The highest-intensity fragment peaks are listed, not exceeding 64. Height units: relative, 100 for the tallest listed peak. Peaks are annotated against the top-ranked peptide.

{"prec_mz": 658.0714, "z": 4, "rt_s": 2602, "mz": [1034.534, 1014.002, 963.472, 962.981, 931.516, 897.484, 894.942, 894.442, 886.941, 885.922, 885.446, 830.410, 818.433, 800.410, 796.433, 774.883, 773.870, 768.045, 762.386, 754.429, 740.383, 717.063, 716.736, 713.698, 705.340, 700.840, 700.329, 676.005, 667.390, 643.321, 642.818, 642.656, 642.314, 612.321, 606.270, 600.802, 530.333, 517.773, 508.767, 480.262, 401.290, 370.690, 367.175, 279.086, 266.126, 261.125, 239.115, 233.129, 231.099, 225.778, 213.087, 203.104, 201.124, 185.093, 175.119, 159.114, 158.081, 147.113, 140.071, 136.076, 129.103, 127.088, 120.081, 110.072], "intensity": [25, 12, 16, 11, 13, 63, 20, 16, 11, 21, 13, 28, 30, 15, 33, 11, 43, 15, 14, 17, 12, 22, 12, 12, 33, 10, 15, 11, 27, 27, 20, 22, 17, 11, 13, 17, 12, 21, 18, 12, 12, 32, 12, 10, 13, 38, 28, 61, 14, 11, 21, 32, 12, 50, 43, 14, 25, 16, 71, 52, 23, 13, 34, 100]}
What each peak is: 110.072 imm H, 120.081 imm F, 136.076 imm Y, 175.119 y1, 203.104 a2, 213.087 b2-H2O, 231.099 b2, 233.129 int(PY-CO), 239.115 int(TH), 261.125 int(PY), 266.126 int(HQ), 367.175 int(THQ), 401.290 y3, 508.767 y8-H2O^2, 517.773 y8^2, 530.333 y4, 642.314 y15^3, 642.818 y10^2, 643.321 y10^2 isotope, 667.390 y5, 676.005 y16^3, 700.329 y11^2, 705.340 b6, 713.698 y17^3, 768.045 y18^3, 773.870 y12^2, 796.433 y6, 800.410 y19^3, 830.410 y13^2, 885.446 y14-H2O^2, 885.922 y14-NH3^2, 894.442 y14^2, 894.942 y14^2 isotope, 897.484 y7, 962.981 y15^2, 1034.534 y8
Best hit: ETPYLTHQIFN(deam)SYHTEHELLR (strong)
Modifications: deamidation on N11
Molecular formula: C119H173N31O37
Calculated monoisotopic mass: 2628.2609 Da
Precursor mass error: -1.7 ppm
Intensity explained: 65%
Cleavages seen: 17 of 20
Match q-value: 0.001
Precursor neutral mass: 2628.256 Da

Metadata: Digested with trypsin. Fragmentation used: HCD.